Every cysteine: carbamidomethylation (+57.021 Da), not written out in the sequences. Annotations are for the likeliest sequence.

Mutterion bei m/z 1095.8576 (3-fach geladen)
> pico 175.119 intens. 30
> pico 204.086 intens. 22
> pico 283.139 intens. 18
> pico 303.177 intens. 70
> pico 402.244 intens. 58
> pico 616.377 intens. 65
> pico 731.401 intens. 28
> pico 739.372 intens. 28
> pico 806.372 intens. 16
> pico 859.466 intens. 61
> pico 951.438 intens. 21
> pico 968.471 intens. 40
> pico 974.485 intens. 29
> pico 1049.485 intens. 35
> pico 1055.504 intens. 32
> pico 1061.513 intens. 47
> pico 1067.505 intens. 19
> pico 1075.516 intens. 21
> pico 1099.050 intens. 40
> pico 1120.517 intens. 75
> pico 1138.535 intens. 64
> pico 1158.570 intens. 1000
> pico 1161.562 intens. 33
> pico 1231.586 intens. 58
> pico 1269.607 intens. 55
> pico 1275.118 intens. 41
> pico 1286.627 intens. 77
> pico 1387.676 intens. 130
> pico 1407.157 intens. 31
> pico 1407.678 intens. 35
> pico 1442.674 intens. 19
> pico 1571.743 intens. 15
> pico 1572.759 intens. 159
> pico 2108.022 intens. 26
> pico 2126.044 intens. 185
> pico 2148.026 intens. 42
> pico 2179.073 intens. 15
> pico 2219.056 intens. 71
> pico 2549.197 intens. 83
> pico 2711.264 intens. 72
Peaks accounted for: none made
Putative peptide: no reliable match
Measured neutral mass: 3284.551 Da

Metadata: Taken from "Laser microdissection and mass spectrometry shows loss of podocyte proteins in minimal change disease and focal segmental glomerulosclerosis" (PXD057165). Sample species: Homo sapiens. Cleaved with trypsin. Measurements were performed with Q Exactive as the instrument.